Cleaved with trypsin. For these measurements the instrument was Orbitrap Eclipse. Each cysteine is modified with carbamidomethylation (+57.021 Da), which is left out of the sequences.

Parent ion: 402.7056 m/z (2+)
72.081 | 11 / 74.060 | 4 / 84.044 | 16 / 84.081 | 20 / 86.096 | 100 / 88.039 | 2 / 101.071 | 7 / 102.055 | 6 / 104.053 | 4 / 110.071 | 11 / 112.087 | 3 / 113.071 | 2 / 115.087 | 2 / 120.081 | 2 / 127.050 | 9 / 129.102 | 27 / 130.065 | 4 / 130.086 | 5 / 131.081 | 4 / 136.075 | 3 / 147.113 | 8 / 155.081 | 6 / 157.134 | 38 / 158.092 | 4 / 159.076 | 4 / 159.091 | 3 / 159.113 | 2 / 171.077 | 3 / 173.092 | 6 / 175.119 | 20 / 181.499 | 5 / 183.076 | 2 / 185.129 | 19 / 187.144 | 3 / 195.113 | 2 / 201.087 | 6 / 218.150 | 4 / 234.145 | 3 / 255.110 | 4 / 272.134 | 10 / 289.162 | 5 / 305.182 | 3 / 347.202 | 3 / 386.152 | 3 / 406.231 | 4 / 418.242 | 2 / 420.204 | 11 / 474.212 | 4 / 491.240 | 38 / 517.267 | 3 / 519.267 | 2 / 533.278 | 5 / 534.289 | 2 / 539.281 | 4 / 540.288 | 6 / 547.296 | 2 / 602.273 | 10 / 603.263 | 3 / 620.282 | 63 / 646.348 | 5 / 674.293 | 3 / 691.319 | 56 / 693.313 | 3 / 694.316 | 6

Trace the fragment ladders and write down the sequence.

For the precursor at m/z 402.7056 in charge state 2+, the neutral mass is 803.397 Da.

y ladder as read from the C-terminus, with water plus a proton (19.018) as the base:
y1 175.119: +156.101 = R
y2 289.162: +114.043 = N
y3 420.204: +131.042 = M
y4 491.240: +71.036 = A
y5 620.282: +129.042 = E
y6 691.319: +71.037 = A
Between the last y ion and the whole peptide (MH+): 113.08 = L/I

It matches LAEAMNR, which is 803.396 Da by calculation. The masses do not tell L from I, so that choice is not read from the ladders.

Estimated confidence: secure, 99%
Marked peaks:
y1+ 175.119
y2+ 289.162
y3+ 420.204
y4+ 491.240
y5+ 620.282
y6+ 691.319
b2+ 185.129
y1-NH3+ 158.092
y2-NH3+ 272.134
y4-NH3+ 474.212
y5-H2O+ 602.273
y6-NH3+ 674.293
a2+ 157.134
AE-CO internal 173.092
AE-H2O internal 183.076
AE internal 201.087
imm(E-H2O) 84.044
imm(L/I) 86.096
imm(E) 102.055
imm(M) 104.053
imm(R-NH3) 112.087